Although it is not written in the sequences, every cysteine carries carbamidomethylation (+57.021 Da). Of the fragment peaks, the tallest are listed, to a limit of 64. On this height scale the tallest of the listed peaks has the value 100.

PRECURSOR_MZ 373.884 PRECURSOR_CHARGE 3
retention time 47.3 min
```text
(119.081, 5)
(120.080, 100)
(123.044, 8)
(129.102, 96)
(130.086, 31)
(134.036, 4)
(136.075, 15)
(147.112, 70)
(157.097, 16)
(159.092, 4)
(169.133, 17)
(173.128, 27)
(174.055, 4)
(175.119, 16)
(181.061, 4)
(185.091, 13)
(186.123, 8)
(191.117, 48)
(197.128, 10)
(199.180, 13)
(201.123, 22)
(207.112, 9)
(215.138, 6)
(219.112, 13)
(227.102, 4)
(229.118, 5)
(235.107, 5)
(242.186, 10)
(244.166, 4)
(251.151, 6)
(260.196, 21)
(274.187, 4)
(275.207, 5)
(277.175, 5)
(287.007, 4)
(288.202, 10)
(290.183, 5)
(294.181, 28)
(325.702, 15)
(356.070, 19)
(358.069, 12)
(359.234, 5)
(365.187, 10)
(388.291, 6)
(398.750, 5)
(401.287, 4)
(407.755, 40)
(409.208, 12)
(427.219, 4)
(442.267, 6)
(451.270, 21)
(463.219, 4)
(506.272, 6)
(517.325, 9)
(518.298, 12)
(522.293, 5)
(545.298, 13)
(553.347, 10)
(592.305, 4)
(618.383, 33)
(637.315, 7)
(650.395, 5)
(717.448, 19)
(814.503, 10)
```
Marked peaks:
147.112 y1
275.207 y2
388.291 y3
618.383 y5
717.448 y6
814.503 y7
407.755 y7++
451.270 y8++
219.112 b2
129.102 y1-H2O
130.086 y1-NH3
398.750 y7-H2O++
442.267 y8-H2O++
191.117 a2
157.097 internal SP-CO
169.133 internal PV-CO
173.128 internal VT-CO
185.091 internal SP
197.128 internal PV
201.123 internal VT
207.112 internal FS-CO
235.107 internal FS
242.186 internal LK
427.219 internal PVTE
120.080 Imm-F
Suggested sequence: AFSPVTELKK (very strong, 99%)
Mods: none
Monoisotopic mass: 1118.6336 Da
Explained intensity: 66%
Backbone bonds with an ion: 7 of 9
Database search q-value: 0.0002
Residues whose order the peaks leave open: A1-F2, T6-E7

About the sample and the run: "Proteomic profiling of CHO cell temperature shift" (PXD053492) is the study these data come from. The sample originates from Cricetulus griseus. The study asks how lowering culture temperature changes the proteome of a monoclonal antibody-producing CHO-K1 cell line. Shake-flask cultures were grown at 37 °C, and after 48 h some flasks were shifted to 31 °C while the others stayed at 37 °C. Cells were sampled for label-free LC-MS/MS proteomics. Recorded for this sample: strain: CHO-K1 (monoclonal antibody producing); material: cells; medium: SFM-II; treatment: 37 °C (no shift). Proteolysis was carried out with trypsin. Note that the data were acquired on Orbitrap Eclipse with HCD fragmentation.